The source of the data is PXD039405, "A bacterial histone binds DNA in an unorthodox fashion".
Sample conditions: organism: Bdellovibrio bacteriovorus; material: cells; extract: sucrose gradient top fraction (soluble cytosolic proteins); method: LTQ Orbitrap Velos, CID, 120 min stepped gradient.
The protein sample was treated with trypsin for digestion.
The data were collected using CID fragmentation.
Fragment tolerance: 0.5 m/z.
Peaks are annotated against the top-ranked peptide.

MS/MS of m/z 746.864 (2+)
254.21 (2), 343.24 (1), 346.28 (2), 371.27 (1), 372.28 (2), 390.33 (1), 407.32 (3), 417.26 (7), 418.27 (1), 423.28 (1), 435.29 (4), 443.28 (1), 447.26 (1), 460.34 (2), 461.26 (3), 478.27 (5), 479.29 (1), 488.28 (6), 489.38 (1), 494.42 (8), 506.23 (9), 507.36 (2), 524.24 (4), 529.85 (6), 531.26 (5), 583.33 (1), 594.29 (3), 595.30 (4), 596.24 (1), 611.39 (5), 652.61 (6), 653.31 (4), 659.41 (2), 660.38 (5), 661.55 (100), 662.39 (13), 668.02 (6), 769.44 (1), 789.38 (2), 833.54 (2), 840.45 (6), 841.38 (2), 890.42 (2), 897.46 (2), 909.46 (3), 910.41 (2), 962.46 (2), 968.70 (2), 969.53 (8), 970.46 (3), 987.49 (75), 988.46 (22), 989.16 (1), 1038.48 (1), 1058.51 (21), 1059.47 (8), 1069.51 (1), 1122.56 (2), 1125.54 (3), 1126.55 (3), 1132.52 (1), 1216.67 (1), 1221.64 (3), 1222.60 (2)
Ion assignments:
y3	371.27
y4	531.26
y5	660.38
y6	789.38
y7	890.42
y8	987.49
y8++	494.42
y9	1058.51
y9++	529.85
y10	1221.64
y10++	611.39
y11++	668.02
b4	435.29
b5	506.23
b9	962.46
b10	1122.56
y8-H2O	969.53
b4-H2O	417.26
b5-H2O	488.28
a4	407.32
a5	478.27
b4-H2O isotope	418.27
b5-H2O isotope	489.38
b5 isotope	507.36
y8 isotope	988.46
y9 isotope	1059.47
y10 isotope	1222.60
Rank 1: ASLYAPTEEC(+57.02)PVR
Confidence: confident, 99%
Next best: -
Mods: carbamidomethylation on C10 | Formula: C64H101N17O22S | Calculated mass: 1491.7028 Da | Backbone bonds with an ion: 9 of 12 | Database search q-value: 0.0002